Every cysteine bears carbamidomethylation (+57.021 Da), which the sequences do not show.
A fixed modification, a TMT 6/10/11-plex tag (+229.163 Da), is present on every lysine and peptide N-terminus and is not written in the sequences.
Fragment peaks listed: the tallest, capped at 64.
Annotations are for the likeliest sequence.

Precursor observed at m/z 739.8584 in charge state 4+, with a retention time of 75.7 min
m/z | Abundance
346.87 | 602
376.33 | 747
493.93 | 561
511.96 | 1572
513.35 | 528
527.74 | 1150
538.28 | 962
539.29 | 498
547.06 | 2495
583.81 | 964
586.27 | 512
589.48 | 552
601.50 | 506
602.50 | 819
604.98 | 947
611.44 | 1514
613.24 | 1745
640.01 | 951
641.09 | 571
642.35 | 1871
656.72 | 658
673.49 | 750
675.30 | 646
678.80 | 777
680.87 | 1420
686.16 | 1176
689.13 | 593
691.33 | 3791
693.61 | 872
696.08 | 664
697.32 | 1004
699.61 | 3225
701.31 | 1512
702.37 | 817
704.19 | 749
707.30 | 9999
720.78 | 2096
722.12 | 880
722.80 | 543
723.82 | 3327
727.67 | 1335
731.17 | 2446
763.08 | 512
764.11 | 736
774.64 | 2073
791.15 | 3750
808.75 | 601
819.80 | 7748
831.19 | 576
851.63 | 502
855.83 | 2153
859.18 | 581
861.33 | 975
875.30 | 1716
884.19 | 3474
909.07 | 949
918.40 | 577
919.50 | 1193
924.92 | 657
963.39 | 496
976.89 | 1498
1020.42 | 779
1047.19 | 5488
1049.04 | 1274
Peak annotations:
y1 376.33
y2 513.35
y8++ 604.98
y11++ 791.15
y12++ 819.80
y14+++ 613.24
y15++ 976.89
y17+++ 699.61
y20+++ 774.64
b7 861.33
b8 918.40
b4-H3PO4 538.28
b12-H3PO4++ 611.44
b13-H3PO4++ 640.01
Peptide candidates:
  APAS[Phospho]PGAGSDAQGPQFGWDHSLHK: 95%
Elemental formula: C122[13C]8H193N34[15N]2O41P | Bonds covered: 10 of 23 | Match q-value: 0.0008 | Observed mass: 2955.404 Da

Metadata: The sample was taken from Homo sapiens. Experimental condition: strain: HEK293T; material: cells; extract: phosphopeptide enrichment (Fe-NTA); fraction: 1. The protease used was trypsin. How were the spectra acquired? On Orbitrap Fusion Lumos, using CID. Expect fragment mass errors of up to 0.5 m/z.